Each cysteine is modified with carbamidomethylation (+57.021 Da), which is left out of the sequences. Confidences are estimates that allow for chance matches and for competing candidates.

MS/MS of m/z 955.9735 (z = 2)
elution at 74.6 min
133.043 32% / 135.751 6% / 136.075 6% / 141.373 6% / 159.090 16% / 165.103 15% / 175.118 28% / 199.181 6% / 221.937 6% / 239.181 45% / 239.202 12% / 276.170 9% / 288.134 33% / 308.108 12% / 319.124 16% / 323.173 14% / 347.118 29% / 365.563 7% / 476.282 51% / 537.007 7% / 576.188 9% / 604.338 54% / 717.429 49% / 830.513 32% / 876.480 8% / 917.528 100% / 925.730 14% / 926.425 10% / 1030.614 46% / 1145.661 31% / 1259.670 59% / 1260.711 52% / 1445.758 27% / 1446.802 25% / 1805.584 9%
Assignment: ASFCWNDLSLLQSITR
Confidence: 0.99
Lower-ranked matches: -
Mods: only the fixed ones
Theoretical neutral mass: 1909.9356 Da
Precursor mass error: -1.7 ppm
Observed mass: 1909.932 Da
Order not fixed by the main ion series: A1-C4, S13-I14
Fragment matches: 133.043 [imm(C(cam))] | 159.090 [imm(W)] | 175.118 [y1] | 276.170 [y2] | 288.134 [b3-18] | 319.124 [internal CW-28] | 347.118 [internal CW] | 476.282 [y4] | 576.188 [internal CWND] | 604.338 [y5] | 717.429 [y6] | 830.513 [y7] | 917.528 [y8] | 1030.614 [y9] | 1145.661 [y10] | 1259.670 [y11] | 1445.758 [y12]

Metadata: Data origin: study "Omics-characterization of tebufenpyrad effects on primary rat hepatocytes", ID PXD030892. The sample derives from Rattus norvegicus. Recorded for this sample: treatment: vehicle (DMSO); dose: 0 µM (1% DMSO); time: 24 h. Digestion of the proteins employed trypsin. Mass spectrometer used: Q Exactive.